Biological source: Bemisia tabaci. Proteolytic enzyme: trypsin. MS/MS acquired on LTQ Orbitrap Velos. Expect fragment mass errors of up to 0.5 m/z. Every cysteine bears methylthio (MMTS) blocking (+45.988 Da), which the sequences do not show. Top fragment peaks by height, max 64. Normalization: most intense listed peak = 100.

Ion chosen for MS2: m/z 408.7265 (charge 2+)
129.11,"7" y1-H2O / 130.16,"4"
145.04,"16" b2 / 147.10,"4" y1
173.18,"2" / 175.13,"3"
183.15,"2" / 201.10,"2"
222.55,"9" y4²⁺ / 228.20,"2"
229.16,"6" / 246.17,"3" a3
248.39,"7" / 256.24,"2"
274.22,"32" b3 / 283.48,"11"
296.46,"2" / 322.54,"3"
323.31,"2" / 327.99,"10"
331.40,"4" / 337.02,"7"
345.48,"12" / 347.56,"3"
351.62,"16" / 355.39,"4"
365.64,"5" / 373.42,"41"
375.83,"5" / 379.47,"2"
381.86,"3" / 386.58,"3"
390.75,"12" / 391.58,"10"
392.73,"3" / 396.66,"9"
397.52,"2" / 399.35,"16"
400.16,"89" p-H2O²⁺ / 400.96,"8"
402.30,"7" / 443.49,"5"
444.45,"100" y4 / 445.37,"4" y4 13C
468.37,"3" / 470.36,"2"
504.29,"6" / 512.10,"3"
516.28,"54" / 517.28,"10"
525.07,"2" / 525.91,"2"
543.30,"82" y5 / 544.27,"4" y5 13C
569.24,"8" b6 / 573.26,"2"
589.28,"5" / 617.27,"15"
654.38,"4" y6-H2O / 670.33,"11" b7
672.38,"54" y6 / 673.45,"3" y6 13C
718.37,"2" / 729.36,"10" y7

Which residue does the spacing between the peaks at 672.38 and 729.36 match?
Difference 56.98, in line with glycine (G) (residue mass 57.02).

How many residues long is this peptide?
8 amino acid residues.

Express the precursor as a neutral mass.
815.438 Da, calculated as (m/z − 1.00728) × 2.

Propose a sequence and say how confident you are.
SGEVPVTK [very strong, 99%]

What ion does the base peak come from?
Ion: y4. m/z: 444.45. Corresponds to the last 4 residues (PVTK), charge 1+.

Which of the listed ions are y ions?
y1, y4, y5, y6 and y7.

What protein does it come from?
Protein lin-7 homolog (BEMITA_LOCUS9380, A0A9P0AFU3), residues 27 to 34.